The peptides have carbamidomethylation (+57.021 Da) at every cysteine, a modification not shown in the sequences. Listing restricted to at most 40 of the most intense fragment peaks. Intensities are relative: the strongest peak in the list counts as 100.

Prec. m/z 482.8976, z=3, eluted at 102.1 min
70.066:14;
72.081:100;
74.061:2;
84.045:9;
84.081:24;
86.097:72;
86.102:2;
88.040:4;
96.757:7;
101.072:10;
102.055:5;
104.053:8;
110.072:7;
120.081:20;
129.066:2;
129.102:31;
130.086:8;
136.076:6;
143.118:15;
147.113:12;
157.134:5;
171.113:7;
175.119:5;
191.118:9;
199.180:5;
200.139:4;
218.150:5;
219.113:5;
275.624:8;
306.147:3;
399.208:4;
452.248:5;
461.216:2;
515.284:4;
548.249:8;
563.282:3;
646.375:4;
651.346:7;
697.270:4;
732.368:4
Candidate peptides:
1. DNHQMAVAQSFAK (prob. 0.90)
Modified residues: none
Formula: C61H95N19O20S
Monoisotopic mass: 1445.6721 Da
Matched intensity: 66%
Backbone bonds with an ion: 5 of 12
Neutral mass: 1445.671 Da
Order taken from the database: D1-A6, A8-Q9, S10-F11
Peak identities: 72.081 immonium V, 74.061 y1++, 84.045 immonium Q-NH3, 84.081 immonium K-NH3, 88.040 a1, 101.072 immonium Q, 104.053 immonium M, 110.072 immonium H, 120.081 immonium F, 129.102 y1-H2O, 130.086 y1-NH3, 143.118 AV-CO internal, 147.113 y1, 171.113 AV internal, 191.118 FA-CO internal, 200.139 y2-H2O, 218.150 y2, 219.113 FA internal, 306.147 SFA internal, 452.248 y4, 563.282 y5-NH3, 651.346 y6, 697.270 b6
Likely interfering peptide: KVASEVVAISCGPK/3 at m/z 482.27, with 461.216 y4, 515.284 b5, 548.249 y5, 732.368 y7

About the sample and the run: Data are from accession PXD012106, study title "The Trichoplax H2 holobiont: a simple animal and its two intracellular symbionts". Taxonomy: Trichoplax sp. H2. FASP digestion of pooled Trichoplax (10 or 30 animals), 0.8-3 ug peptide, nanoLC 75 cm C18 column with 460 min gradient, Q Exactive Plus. Conditions of this sample: material: whole animals. The peptides come from proteins digested with trypsin. The experiment used HCD for fragmentation.